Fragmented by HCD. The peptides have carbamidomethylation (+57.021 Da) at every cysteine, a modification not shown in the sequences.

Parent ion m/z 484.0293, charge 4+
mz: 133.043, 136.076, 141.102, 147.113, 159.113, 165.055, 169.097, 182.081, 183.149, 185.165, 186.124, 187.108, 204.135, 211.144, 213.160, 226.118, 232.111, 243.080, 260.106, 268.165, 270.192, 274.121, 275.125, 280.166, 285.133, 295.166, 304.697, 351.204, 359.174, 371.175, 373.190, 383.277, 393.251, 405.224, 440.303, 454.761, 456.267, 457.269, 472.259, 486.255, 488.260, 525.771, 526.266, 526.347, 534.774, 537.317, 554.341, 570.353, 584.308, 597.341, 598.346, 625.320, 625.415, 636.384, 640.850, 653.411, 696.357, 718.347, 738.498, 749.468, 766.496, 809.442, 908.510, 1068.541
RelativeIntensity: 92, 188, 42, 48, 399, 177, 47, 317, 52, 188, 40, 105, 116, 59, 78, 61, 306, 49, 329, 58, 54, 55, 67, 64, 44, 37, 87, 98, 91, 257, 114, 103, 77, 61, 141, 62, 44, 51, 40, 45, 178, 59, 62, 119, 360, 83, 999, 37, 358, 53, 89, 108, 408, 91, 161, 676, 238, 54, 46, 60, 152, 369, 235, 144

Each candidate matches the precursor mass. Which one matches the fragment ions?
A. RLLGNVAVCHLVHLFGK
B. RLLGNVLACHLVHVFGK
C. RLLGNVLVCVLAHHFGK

C
b and y ions that find a matching peak: 9 for A, 11 for B and 20 for C.

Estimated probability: 99%
Peak annotations:
554.341  b5
653.411  b6
625.415  a6
809.442  y7
534.774  y9++
584.308  y10++
260.106  int(VC)
232.111  int(VC-CO)
696.357  y6
908.510  y8
185.165  int(VL-CO)
488.260  y4
640.850  y11++
766.496  b7
1068.541  y9
440.303  b4
526.347  a5
204.135  y2
373.190  int(LVC)
625.320  y5
187.108  y2-NH3
383.277  b3
351.204  y3
133.043  immonium C(cam)
359.174  int(VCV)
636.384  b6-NH3
537.317  b5-NH3
213.160  int(VL)
275.125  int(HH)
526.266  y9-NH3++
454.761  y8++
405.224  y7++
749.468  b7-NH3
270.192  b2
147.113  y1
738.498  a7
285.133  int(HF)
186.124  y2-H2O
472.259  int(VLVC)